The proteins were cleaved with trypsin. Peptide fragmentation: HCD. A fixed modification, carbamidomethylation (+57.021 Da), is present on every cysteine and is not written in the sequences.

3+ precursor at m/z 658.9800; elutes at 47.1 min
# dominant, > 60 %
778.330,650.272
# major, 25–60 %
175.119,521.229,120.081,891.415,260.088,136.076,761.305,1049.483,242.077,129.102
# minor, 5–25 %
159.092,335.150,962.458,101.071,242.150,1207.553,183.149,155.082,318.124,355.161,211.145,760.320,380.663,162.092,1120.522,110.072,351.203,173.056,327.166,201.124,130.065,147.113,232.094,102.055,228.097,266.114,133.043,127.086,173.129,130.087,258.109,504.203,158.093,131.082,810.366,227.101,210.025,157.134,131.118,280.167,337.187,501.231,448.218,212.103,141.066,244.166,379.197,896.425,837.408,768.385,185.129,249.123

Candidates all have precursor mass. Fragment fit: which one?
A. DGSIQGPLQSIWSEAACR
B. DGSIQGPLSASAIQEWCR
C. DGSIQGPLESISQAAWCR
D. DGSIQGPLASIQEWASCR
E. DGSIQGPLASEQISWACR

DGSIQGPLSASAIQEWCR (B).

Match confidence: secure
Matched peaks: Q immonium 101.071, E immonium 102.055, internal GP-28 127.086, C(cam) immonium 133.043, internal GP 155.082, internal AI-28 157.134, y1-17 158.093, W immonium 159.092, b2 173.056, internal SI-28 173.129, y1 175.119, internal PL-28 183.149, internal AI 185.129, internal SI 201.124, internal PL 211.145, a3 232.094, b3-18 242.077, internal IQ 242.150, internal QE 258.109, b3 260.088, y2-17 318.124, y2 335.150, b4-18 355.161, y5-18^2 380.663, b5 501.231, y3-17 504.203, y3 521.229, y4 650.272, y5-18 760.320, y5-17 761.305, b8 768.385, y5 778.330, b9-18 837.408, y6 891.415, y7 962.458, y8 1049.483, y9 1120.522, y10 1207.553